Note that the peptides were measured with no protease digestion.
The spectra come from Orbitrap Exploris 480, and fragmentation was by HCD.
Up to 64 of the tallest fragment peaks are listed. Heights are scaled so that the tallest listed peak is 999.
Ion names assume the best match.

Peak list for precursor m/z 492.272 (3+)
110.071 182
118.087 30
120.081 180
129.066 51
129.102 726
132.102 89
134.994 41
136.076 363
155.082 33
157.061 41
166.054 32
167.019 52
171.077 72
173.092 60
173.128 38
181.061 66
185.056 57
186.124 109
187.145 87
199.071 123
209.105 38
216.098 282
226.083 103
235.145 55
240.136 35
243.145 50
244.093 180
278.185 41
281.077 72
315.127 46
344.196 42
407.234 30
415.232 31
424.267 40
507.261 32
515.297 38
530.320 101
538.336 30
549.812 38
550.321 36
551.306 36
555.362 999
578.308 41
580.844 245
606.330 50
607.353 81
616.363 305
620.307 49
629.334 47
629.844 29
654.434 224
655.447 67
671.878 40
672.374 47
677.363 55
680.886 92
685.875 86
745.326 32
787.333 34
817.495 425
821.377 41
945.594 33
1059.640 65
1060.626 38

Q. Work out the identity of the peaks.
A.
132.102: y1 +L
555.362: y5
278.185: y5(2+)
654.434: y6 +V
817.495: y7 +Y
945.594: y8 +K
1059.640: y10 +GG
530.320: y10(2+)
580.844: y11(2+) +T
616.363: y12(2+) +A
680.886: y13(2+) +E
244.093: b2 +NE
315.127: b3 +A
821.377: b8
538.336: y5-NH3
607.353: y12-H2O(2+)
671.878: y13-H2O(2+)
672.374: y13-NH3(2+)
226.083: b2-H2O
578.308: b11-H2O(2+)
216.098: a2
155.082: internal AT-H2O
173.092: internal AT
186.124: internal GK
243.145: internal GGK
344.196: internal TGGK
424.267: internal VPRA
136.076: Imm-Y

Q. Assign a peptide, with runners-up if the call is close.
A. {"NEATGGKYVPRAVL": "very high"}

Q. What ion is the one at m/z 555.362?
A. At m/z 555.362: y5, corresponding to the last 5 residues (PRAVL), charge 1+.